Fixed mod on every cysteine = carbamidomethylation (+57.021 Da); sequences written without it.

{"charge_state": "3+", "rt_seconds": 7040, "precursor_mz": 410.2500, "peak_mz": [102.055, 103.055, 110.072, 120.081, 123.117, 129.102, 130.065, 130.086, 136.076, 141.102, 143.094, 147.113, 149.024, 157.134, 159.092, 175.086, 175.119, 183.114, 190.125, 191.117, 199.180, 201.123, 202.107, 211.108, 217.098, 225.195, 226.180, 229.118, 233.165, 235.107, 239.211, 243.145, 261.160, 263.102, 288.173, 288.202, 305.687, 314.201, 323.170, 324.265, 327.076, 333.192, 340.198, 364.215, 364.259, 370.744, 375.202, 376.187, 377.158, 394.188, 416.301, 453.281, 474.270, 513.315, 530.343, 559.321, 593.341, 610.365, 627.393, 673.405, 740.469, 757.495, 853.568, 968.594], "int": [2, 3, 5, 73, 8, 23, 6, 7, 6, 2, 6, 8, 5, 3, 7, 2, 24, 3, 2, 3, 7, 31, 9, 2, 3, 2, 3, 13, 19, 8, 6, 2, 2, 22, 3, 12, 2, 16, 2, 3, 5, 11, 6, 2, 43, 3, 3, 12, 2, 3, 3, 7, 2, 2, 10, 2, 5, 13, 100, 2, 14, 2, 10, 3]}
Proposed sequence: IFDLLPNKIR, probability 0.90
Calculated mass: 1227.7339 Da
Error: -4.7 ppm
Matched intensity: 64%
Bonds covered: 8 of 9
From protein: Focadhesin (FOCAD, Q5VW36)
Position in protein: 1537-1546
Taxon: Homo sapiens
Stretches of unproven order: I1-F2
Fragment ions:
y1 175.119
y2 288.202
y3 416.301
y4 530.343
y5 627.393
y5²⁺ 314.201
y6 740.469
y6²⁺ 370.744
y7 853.568
y8 968.594
b2 261.160
b3 376.187
y4-NH3 513.315
y5-NH3 610.365
y5-NH3²⁺ 305.687
b2-H2O 243.145
a2 233.165
internal DL-CO 201.123
internal DL 229.118
internal FD-CO 235.107
internal FD 263.102
internal PNK 340.198
internal LPNK 453.281
imm F 120.081

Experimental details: Species sampled: Homo sapiens. Experimental condition: material: fibroblast cells; treatment: interleukin 1-beta; extract: nuclear protein fraction; method: data-dependent LC-MS/MS, Q Exactive, label-free. The protein sample was treated with trypsin for digestion. MS2 fragmentation method: HCD.